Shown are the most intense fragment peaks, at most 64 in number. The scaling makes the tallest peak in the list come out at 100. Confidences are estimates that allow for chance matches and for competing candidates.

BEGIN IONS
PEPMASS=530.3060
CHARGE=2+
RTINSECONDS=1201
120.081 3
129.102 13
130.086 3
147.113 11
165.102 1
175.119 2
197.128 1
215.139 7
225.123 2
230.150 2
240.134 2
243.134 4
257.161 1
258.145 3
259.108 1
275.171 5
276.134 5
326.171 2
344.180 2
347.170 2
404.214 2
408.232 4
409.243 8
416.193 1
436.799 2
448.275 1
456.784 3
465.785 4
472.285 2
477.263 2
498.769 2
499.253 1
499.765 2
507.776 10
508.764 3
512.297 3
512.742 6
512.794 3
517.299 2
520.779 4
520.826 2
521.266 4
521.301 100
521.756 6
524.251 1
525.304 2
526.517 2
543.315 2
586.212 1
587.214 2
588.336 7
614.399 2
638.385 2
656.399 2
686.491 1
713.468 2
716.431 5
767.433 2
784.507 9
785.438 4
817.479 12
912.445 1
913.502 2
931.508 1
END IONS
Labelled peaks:
ion	m/z
y1+ +K	147.11
y2+ +Q	275.17
y3+ +E	404.21
y4+ +L	517.30
y5+ +A	588.34
y6+ +K	716.43
y7+ +T	817.48
y7++	409.24
y8++ +L	465.79
b2+ +EL	243.13
b3+ +T	344.18
b5+ +KA	543.32
b6+ +L	656.40
b7+ +E	785.44
b8+ +Q	913.50
y1-H2O+	129.10
y1-NH3+	130.09
y2-H2O+	257.16
y2-NH3+	258.15
y8-H2O++	456.78
b2-H2O+	225.12
b3-H2O+	326.17
b5-H2O+	525.30
b6-H2O+	638.39
b7-H2O+	767.43
a2+	215.14
parent-H2O++	521.30
TK internal	230.15
Candidates, best first:
#1 ELTKALEQK (0.99)
Monoisotopic mass: 1058.5972 Da; Precursor mass error: +0.3 ppm; Intensity explained: 68%; Bonds covered: 8 of 8

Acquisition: The sample: run type: standard. Precursor fragmentation: HCD. The peptides are synthetic standards.